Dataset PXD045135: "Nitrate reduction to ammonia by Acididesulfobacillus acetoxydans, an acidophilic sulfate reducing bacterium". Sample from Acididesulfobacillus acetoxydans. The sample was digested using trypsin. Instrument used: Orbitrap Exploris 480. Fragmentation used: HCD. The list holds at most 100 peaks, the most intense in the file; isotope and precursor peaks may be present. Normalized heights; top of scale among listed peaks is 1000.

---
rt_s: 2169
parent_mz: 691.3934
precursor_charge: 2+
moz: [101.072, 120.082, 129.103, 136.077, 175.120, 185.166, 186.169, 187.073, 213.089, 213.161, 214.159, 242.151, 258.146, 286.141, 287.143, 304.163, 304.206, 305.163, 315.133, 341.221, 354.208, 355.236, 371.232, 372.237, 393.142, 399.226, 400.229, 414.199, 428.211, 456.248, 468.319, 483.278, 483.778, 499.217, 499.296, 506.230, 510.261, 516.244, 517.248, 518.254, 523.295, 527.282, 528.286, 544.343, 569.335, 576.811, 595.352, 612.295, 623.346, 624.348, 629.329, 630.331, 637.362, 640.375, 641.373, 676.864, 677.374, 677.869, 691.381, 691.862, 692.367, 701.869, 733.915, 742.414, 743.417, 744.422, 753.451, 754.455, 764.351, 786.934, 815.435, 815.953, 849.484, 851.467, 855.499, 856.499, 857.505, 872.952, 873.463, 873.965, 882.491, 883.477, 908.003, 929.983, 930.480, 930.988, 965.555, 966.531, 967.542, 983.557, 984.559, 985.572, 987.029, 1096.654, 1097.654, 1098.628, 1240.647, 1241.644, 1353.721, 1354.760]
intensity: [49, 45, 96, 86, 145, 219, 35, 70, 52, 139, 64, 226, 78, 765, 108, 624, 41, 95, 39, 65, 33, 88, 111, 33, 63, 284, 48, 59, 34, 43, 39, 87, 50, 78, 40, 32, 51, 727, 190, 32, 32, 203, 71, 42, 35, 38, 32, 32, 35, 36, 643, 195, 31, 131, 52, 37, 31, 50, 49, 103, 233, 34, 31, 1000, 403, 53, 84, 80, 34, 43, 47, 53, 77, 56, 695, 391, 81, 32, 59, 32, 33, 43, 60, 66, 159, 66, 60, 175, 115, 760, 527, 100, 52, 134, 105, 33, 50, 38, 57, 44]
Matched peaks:
Q immonium: 101.072
y1: 175.120
internal VI-CO: 185.166
internal VI-CO isotope: 186.169
b2: 187.073
internal PD: 213.089
internal VI: 213.161
internal IQ: 242.151
a3: 258.146
b3: 286.141
b3 isotope: 287.143
y2: 304.163
y2 isotope: 305.163
internal VIQ: 341.221
internal IQI: 355.236
a4: 371.232
a4 isotope: 372.237
b4: 399.226
b4 isotope: 400.229
internal DVIQ: 456.248
internal IQIL: 468.319
y8-H2O++: 483.278
y8-H2O++ isotope: 483.778
y4-NH3: 499.217
b5-NH3: 510.261
y4: 516.244
y4 isotope: 517.248
y4 2nd isotope: 518.254
b5: 527.282
b5 isotope: 528.286
b6-NH3: 623.346
y5: 629.329
y5 isotope: 630.331
b6: 640.375
b6 isotope: 641.373
y6: 742.414
y6 isotope: 743.417
y6 2nd isotope: 744.422
b7: 753.451
b7 isotope: 754.455
y7: 855.499
y7 isotope: 856.499
y7 2nd isotope: 857.505
y8-H2O: 965.555
y8-NH3: 966.531
y8-NH3 isotope: 967.542
y8: 983.557
y8 isotope: 984.559
Leading candidate: ADVIQILLPDER (99%)
Modifications: none
Precursor mass error: +7.9 ppm
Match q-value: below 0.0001
From protein: Ketol-acid reductoisomerase (NADP(+)) (ilvC, A0A8S0XBV1)
Protein positions: 74-85
Order not fixed by the main ion series: A1-D2, P9-D10